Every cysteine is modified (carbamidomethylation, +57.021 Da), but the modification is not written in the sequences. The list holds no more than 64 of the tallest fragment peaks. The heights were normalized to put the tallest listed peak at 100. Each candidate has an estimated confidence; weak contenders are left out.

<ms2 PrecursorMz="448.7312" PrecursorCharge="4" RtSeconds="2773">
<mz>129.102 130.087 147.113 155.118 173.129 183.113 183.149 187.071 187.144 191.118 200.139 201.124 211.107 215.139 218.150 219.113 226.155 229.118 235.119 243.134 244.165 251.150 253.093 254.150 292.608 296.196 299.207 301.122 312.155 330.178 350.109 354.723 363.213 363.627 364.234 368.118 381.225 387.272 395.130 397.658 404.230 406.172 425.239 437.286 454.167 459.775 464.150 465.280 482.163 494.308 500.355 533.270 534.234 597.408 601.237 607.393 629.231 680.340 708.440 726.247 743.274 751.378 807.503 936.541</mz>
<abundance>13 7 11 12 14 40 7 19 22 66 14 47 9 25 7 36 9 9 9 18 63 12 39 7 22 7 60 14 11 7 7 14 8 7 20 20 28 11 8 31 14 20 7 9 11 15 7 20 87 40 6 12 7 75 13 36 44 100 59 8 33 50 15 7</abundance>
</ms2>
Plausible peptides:
#1 DHDNFNIEVTLLHPK: 0.99
Mass error: +0.3 ppm
Matched intensity: 61%
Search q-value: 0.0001
Species: Psylliodes chrysocephalus
Observed mass: 1790.896 Da
Residues the ladder does not order: D1-H2, I7-E8
Assigned peaks:
129.102	y1-H2O
130.087	y1-NH3
147.113	y1
173.129	internal VT-CO
183.113	internal VT-H2O
187.144	internal TL-CO
191.118	y3++
201.124	internal VT
211.107	internal EV-H2O
215.139	internal TL
226.155	y2-H2O
229.118	internal EV
235.119	internal HP
243.134	internal IE
244.165	y2
251.150	internal LH
253.093	b2
350.109	b3-H2O
354.723	y6++
363.213	y3-H2O
363.627	b6-NH3++
364.234	internal LLH
368.118	b3
381.225	y3
454.167	a4
459.775	y8-H2O++
464.150	b4-H2O
465.280	internal TLLH
482.163	b4
494.308	y4
601.237	a5
607.393	y5
629.231	b5
708.440	y6
726.247	b6-NH3
743.274	b6
807.503	y7
Likely also present: FAFEWAK/2 at m/z 449.73, with y2 218.150, b2 219.113, y3 404.230, y4 533.270, y5 680.340, y6 751.378

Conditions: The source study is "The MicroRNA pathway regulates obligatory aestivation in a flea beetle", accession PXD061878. The sample analysed here came from Psylliodes chrysocephalus. The sample: material: whole body, adult females (pool of 4). For digestion, trypsin was used. These are HCD spectra acquired on Q Exactive.